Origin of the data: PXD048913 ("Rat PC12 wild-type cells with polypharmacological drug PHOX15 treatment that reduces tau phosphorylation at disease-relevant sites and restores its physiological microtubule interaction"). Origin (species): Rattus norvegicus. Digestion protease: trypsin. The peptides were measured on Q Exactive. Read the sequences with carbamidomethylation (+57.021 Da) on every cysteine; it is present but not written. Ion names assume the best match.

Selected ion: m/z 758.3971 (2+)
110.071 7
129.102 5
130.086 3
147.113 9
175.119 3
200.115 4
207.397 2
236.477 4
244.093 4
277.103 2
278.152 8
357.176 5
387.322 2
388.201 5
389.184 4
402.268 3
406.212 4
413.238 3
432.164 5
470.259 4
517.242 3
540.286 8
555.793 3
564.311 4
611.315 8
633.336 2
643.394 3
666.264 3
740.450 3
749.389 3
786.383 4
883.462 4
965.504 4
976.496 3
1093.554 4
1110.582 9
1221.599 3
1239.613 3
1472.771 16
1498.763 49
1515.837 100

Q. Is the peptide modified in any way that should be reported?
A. Yes, modified as follows: carbamylation on the N-terminus.

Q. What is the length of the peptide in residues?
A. A total of 12 residues.

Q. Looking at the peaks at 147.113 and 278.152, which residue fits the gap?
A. They sit 131.039 apart, and that matches methionine (M) (residue mass 131.040).

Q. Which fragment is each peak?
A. 147.113 y1 +K; 278.152 y2 +M; 406.212 y3 +Q; 633.336 y5 +VQ; 976.496 y8 +TIE; 200.115 b1 +(+43.01)-R; 540.286 b4 +KPD; 883.462 b7 +TIE; 1110.582 b9 +VQ; 555.793 b9++; 129.102 y1-H2O; 130.086 y1-NH3; 388.201 y3-H2O; 389.184 y3-NH3; 517.242 y4-NH3; 965.504 b8-NH3; 1093.554 b9-NH3; 1221.599 b10-NH3; 611.315 b10-NH3++; 749.389 precursor-H2O++; 357.176 EVQ internal; 470.259 IEVQ internal

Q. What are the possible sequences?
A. (+43.01)-RKPDTIEVQQMK
Probability correct: 0.85

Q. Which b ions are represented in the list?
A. b1, b4, b7 and b9.